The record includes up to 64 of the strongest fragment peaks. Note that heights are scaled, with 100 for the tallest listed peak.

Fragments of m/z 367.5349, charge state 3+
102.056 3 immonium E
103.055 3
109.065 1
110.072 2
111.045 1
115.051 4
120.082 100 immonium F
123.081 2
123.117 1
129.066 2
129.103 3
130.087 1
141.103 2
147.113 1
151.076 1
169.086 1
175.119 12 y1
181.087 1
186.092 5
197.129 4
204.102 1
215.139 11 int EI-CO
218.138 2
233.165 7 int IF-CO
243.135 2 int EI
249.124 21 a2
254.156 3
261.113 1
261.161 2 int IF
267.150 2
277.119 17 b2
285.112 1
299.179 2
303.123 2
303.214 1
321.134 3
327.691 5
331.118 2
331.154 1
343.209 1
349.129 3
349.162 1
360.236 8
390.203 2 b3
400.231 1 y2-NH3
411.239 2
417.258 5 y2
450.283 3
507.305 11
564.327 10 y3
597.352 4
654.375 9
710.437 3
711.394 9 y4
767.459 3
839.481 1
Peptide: FEIFFK[GG]R
Reliability: 98%
Chemical formula: C54H77N13O12; Matched intensity: 65%; Cleavages seen: 5 of 6; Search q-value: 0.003; Protein: Procollagen galactosyltransferase 1 (COLGALT1, Q8NBJ5); Residues: 440-446; Precursor neutral mass: 1099.583 Da; Order not shown by the fragments: F1-E2

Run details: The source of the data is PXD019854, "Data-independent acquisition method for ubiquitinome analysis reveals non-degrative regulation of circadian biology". In terms of species, the sample is from Homo sapiens. Sample conditions: strain: U2OS; material: cells; treatment: MG132 (proteasome inhibitor); dose: 10 µM; time: 4 h; medium: DMEM with 10% fetal bovine serum; extract: diGly (K-ε-GG) antibody enrichment; fraction: pool P2. Digested with trypsin. MS2 spectra: HCD, acquired on Q Exactive.